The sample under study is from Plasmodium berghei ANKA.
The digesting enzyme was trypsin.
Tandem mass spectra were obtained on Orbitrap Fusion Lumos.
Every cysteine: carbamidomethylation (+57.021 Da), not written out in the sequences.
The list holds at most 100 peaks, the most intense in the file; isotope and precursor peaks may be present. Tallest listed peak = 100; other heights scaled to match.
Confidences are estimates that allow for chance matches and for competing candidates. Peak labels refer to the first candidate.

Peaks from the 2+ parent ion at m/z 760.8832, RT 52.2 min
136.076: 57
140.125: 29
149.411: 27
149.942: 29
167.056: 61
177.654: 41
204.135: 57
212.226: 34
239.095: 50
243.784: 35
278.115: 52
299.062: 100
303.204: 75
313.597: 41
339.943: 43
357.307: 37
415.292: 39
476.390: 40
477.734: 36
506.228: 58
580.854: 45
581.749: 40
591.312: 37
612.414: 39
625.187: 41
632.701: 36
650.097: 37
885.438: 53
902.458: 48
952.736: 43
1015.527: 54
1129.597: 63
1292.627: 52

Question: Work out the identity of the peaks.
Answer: y2 = 204.135; y3 = 303.204; y8 = 902.458; y9 = 1015.527; y10 = 1129.597; y11 = 1292.627; b4 = 506.228; y8-NH3 = 885.438; Y immonium = 136.076

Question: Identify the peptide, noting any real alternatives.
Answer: IDYNIQDNEIVGK, 0.99

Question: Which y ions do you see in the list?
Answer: y2, y3, y8, y9, y10 and y11.